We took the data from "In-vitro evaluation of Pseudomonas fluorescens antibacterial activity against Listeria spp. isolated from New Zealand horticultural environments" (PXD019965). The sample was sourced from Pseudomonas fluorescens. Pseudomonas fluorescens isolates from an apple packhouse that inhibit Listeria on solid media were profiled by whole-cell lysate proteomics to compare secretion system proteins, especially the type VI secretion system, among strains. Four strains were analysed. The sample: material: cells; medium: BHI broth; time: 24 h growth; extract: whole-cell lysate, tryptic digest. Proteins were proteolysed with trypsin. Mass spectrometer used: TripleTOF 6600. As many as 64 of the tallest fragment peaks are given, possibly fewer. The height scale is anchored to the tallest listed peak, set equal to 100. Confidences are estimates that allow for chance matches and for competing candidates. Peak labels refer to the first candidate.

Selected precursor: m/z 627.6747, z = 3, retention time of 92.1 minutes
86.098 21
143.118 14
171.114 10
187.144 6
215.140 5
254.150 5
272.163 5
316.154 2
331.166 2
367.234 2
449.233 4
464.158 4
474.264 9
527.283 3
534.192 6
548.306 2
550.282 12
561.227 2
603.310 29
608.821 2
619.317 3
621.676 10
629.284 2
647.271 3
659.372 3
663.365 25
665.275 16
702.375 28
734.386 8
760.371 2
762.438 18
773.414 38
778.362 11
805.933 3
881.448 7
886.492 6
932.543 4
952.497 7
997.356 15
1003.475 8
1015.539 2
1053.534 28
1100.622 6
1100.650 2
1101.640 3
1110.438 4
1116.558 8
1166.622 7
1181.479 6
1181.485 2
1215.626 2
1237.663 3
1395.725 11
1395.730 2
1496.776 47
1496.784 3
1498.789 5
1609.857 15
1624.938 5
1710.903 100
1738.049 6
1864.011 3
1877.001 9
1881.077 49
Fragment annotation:
ion	m/z
y5	548.306
y6	734.386
y7	881.448
y8	952.497
y9	1053.534
y10	1166.622
y11	1237.663
y13	1395.725
y14	1496.776
y15	1609.857
y16	1710.903
b2	171.114
b3	272.163
b3-H2O	254.150
b4-H2O	367.234
a2	143.118
parent-H2O^3	621.676
int(IT-CO)	187.144
int(IT)	215.140
imm(L/I)	86.098
Ranking:
* GITITSAAITAFWKGSEK | confident
Modified residues: none
Chemical formula: C86H137N21O26
Calculated monoisotopic mass: 1880.0044 Da
Error: -1.1 ppm
Cleavages seen: 11 of 17
Species: Pseudomonas fluorescens
Precursor neutral mass: 1880.002 Da
Stretches of unproven order: G1-I2, S6-A7, K14-K18